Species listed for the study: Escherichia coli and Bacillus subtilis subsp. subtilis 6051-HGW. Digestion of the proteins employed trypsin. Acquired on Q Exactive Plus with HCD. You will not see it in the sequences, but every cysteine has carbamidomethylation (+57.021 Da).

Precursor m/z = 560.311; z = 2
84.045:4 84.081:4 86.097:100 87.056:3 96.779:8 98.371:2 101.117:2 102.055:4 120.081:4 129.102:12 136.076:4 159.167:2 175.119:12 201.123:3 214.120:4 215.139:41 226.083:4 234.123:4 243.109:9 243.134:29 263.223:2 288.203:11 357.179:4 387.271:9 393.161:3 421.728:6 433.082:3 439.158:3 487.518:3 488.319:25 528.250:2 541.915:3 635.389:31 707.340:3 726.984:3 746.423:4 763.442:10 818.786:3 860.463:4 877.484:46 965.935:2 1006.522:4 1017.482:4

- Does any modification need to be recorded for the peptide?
  No, there is none to report.

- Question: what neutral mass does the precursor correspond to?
  1118.607 Da [(m/z − 1.00728) × 2].

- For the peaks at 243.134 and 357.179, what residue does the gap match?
  Difference 114.045, in line with asparagine (N) (residue mass 114.043).

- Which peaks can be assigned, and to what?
  175.12 y1+ +R
288.20 y2+ +L
387.27 y3+ +V
488.32 y4+ +T
635.39 y5+ +F
763.44 y6+ +Q
877.48 y7+ +N
1006.52 y8+ +E
243.13 b2+ +IE
357.18 b3+ +N
746.42 y6-NH3+
860.46 y7-NH3+
215.14 a2+
201.12 int TV
243.11 int NQ
84.05 imm E-H2O
86.10 imm L/I
87.06 imm N
102.06 imm E
120.08 imm F

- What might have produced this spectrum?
  IENQFTVLR
Confidence in the match: 99%
Lower-ranked matches: -